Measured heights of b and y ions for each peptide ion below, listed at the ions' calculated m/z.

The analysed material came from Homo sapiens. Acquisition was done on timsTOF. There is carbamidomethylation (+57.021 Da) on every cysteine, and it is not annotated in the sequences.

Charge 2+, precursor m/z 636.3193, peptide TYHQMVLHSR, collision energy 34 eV
262.151	50	y2
399.210	77	y3
402.177	100	b3
512.294	52	y4
530.236	49	b4
611.362	50	y5
742.403	54	y6
760.345	34	b6
870.461	39	y7
873.429	36	b7
1007.520	50	y8

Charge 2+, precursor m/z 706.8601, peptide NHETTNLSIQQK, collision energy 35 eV
381.152	73	b3
403.230	42	y3
516.314	36	y4
603.346	32	y5
697.290	25	b6
810.374	32	b7
830.473	44	y7
931.521	51	y8
1010.490	34	b9
1032.568	45	y9
1138.549	59	b10
1161.611	25	y10
1266.607	100	b11

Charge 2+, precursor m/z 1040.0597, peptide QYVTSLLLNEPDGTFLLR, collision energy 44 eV
288.203	20	y2
292.129	24	b2
391.198	51	b3
401.287	23	y3
492.245	59	b4
548.355	20	y4
579.277	11	b5
649.403	25	y5
692.361	60	b6
706.425	55	y6
805.445	55	b7
821.452	14	y7
918.504	100	y8
918.529	44	b8
1032.572	22	b9
1047.547	28	y9
1161.590	85	y10
1161.615	26	b10
1258.668	8	b11
1274.674	21	y11
1373.695	11	b12
1387.758	14	y12
1430.716	13	b13
1500.842	13	y13
1531.764	11	b14
1587.874	8	y14
1688.922	9	y15

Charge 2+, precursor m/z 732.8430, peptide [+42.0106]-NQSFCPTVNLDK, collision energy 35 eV
285.119	49	b2
372.151	24	b3
489.267	66	y4
588.335	65	y5
689.383	40	y6
786.436	91	y7
946.466	48	y8
1093.535	81	y9
1180.567	100	y10

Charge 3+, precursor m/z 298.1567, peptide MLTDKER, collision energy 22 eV
304.162	98	y2
324.669	84	y5²⁺
381.211	100	y6²⁺
432.257	93	y3
547.283	50	y4
589.301	66	b5
648.331	48	y5

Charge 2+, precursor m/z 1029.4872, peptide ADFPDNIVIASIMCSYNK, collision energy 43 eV
261.156	48	y2
334.140	49	b3
431.193	68	b4
511.251	71	y4
660.262	71	b6
671.282	29	y5
773.346	100	b7
802.322	69	y6
872.415	69	b8
915.406	43	y7
985.499	78	b9
1002.438	18	y8
1056.536	45	b10
1073.475	66	y9
1143.568	58	b11
1186.559	22	y10
1256.652	25	b12
1285.628	29	y11
1387.693	29	b13
1398.712	24	y12
1512.755	58	y13
1547.723	26	b14

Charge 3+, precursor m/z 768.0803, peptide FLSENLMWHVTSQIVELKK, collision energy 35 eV
261.160	73	b2
275.208	77	y2
348.192	78	b3
388.292	39	y3
477.234	38	b4
517.334	52	y4
579.774	43	b9²⁺
591.277	46	b5
616.403	45	y5
629.308	69	b10²⁺
641.380	62	y11²⁺
679.832	78	b11²⁺
704.361	56	b6
734.420	66	y12²⁺
787.377	50	b13²⁺
799.940	33	y13²⁺
835.402	23	b7
857.545	19	y7
893.453	33	b15²⁺
913.503	58	y15²⁺
944.578	20	y8
957.975	43	b16²⁺
978.025	31	y16²⁺
1014.517	40	b17²⁺
1021.481	53	b8
1021.541	100	y17²⁺
1045.625	26	y9
1078.083	34	y18²⁺
1078.564	51	b18²⁺
1144.694	43	y10
1257.609	19	b10
1281.753	26	y11
1445.688	27	b12

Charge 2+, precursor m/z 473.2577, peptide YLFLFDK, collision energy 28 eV
262.140	19	y2
277.155	64	b2
409.208	100	y3
424.223	67	b3
522.292	43	y4
669.361	85	y5
782.445	35	y6
799.403	30	b6

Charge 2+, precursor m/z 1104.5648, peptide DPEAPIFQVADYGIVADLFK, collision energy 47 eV
342.130	100	b3
413.167	62	b4
623.304	77	b6
692.398	61	y6
770.372	57	b7
805.482	32	y7
862.503	45	y8
898.430	27	b8
997.499	43	b9
1068.536	68	b10
1183.563	44	b11
1211.631	43	y11
1310.699	38	y12
1346.626	56	b12
1438.758	50	y13
1585.826	44	y14